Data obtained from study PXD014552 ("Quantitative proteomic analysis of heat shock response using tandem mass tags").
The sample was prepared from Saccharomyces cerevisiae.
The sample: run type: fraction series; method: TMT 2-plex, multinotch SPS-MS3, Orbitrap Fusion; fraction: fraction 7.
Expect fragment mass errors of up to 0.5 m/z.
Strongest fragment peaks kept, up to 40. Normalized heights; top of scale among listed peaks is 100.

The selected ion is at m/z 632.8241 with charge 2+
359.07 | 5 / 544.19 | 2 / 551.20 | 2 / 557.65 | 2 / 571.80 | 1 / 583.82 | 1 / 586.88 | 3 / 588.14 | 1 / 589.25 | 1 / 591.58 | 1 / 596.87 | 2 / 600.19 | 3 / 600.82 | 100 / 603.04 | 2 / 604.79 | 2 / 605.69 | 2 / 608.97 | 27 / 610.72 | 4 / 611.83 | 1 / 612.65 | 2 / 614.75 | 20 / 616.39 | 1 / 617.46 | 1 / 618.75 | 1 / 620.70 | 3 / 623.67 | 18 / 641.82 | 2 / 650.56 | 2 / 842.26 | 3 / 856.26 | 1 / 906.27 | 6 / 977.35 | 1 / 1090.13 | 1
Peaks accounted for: no assignments
ID: no reliable match